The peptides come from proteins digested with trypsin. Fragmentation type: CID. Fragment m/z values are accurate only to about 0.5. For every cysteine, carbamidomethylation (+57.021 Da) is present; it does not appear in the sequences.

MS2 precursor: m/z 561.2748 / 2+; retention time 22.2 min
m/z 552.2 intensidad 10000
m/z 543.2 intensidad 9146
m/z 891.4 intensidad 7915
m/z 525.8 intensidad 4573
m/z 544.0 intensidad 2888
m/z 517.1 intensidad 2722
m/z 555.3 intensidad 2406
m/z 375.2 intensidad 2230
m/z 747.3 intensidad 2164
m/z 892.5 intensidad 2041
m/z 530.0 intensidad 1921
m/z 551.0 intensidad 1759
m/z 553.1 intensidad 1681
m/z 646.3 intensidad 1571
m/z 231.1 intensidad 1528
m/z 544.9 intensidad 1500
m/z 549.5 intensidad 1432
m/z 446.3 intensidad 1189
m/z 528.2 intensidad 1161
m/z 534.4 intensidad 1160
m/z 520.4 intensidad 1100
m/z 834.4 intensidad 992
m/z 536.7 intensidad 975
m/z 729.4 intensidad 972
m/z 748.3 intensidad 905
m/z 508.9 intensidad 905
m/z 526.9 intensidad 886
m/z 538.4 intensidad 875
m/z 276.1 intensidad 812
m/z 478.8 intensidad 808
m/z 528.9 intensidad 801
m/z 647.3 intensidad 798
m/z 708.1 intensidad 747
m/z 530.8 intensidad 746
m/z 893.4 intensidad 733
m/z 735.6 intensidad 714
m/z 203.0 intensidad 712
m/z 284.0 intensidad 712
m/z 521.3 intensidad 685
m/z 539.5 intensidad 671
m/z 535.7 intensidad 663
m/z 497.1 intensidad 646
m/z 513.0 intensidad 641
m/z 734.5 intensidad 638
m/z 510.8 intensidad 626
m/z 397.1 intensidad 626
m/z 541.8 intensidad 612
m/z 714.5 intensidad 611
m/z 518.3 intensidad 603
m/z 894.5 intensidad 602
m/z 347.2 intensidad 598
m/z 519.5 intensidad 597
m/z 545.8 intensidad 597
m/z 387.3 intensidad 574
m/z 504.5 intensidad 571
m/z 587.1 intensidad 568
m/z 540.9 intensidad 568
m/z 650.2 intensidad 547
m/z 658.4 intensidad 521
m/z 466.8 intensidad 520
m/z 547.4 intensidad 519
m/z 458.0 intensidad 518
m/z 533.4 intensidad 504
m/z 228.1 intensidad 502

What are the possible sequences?
TEGSTEAASLR [0.99]

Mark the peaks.
446.3 is y4+, 517.1 is y5+, 646.3 is y6+, 834.4 is y8+, 891.4 is y9+, 510.8 is y10++, 231.1 is b2+, 587.1 is b6-H2O+, 203.0 is a2+, 347.2 is a4+, 375.2 is y3+ or b4+, 729.4 is y7-H2O+ or b8-H2O+, 747.3 is y7+ or b8+, 552.2 is precursor-H2O++, 518.3 is y5+ iso1, 647.3 is y6+ iso1, 892.5 is y9+ iso1

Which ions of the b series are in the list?
b2.